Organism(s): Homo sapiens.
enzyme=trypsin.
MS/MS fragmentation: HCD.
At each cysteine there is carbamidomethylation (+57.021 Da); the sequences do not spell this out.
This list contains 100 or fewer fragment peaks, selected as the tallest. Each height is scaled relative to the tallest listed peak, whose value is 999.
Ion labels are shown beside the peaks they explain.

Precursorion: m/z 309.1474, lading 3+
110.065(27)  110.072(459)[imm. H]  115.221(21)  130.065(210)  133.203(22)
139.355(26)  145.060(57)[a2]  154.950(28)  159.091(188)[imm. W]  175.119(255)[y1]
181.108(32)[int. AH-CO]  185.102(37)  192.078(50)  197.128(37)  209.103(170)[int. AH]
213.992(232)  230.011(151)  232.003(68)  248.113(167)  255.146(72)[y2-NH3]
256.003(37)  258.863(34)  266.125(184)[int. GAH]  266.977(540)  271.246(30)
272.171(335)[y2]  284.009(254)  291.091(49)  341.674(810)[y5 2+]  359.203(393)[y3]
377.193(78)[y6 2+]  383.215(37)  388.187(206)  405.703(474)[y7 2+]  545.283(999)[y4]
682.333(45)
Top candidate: N[Deamidated]GAHWSPR (prob. 99%)
Formula: C40H56N14O12
Explained intensity: 66%
Bond coverage: 7 of 7
From protein: Acid phosphatase type 7 (ACP7, Q6ZNF0)
Residues whose order the peaks leave open: none